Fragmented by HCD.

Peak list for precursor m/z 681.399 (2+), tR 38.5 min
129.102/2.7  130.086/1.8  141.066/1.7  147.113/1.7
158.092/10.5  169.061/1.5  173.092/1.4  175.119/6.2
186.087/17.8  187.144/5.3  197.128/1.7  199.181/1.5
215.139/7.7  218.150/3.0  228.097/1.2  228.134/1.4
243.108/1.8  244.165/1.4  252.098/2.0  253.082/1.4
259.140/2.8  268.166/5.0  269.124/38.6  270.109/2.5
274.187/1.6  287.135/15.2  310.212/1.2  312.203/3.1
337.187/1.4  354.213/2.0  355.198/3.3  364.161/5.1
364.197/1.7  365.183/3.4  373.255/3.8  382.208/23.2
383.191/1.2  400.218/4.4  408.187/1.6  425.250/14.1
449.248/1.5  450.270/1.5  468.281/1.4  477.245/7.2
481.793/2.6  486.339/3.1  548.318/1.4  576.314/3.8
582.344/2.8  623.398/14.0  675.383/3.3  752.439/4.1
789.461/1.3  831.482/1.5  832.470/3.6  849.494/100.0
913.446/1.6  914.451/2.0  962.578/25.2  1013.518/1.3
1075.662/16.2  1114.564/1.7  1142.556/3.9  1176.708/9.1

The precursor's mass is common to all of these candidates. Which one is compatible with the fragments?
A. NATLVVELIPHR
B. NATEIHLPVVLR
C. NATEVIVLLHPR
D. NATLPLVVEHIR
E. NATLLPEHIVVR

Best fit: E
b and y ions that find a matching peak: 8 for A, 6 for B, 5 for C, 9 for D and 15 for E.

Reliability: 0.99
Peak labels:
  849.494 y7
  269.124 b3-H2O
  962.578 y8
  382.208 b4-H2O
  186.087 b2
  1075.662 y9
  287.135 b3
  425.250 y7^2+
  623.398 y5
  158.092 a2
  1176.708 y10
  215.139 internal TL
  477.245 internal LPEH
  175.119 y1
  187.144 internal TL-CO
  364.161 internal PEH
  400.218 b4
  752.439 y6
  373.255 y3
  576.314 internal PEHIV
  832.470 y7-NH3
  675.383 internal PEHIVV
  486.339 y4
  259.140 a3
  481.793 y8^2+
  270.109 b3-NH3
  197.128 internal TL-H2O
  274.187 y2
  169.061 b2-NH3
  831.482 y7-H2O
  173.092 internal AT
  383.191 b4-NH3